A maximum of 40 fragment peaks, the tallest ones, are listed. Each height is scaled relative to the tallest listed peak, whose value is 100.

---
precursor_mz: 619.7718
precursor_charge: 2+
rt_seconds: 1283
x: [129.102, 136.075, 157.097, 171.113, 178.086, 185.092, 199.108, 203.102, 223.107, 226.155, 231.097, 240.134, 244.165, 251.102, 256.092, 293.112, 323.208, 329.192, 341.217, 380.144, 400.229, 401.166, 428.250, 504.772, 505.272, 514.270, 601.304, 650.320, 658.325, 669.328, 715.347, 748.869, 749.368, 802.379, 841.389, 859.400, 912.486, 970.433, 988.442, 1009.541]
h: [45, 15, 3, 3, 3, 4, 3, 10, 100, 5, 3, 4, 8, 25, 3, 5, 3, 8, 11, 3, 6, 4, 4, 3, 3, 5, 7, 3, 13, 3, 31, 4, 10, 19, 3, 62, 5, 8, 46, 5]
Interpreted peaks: 329.192 (y3 +GPR), 400.229 (y4 +A), 514.270 (y5 +N), 601.304 (y6 +S), 658.325 (y7 +G), 715.347 (y8 +G), 802.379 (y9 +S), 859.400 (y10 +G), 988.442 (y11 +E), 251.102 (b2 +SY), 380.144 (b3 +E), 841.389 (y10-H2O), 970.433 (y11-H2O), 223.107 (a2), 293.112 (internal YE), 136.075 (Y immonium)
Candidate peptides:
  SYEGSGGSNAGPR | 0.99
Mods: none; Formula: C49H75N17O21; Error: -2.7 ppm; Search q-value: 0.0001; Species: Marchantia polymorpha; Observed mass: 1237.529 Da

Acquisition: organism=Marchantia polymorpha. Cleaved with trypsin. MS instrument: Orbitrap Exploris 480 | fragmentation: HCD.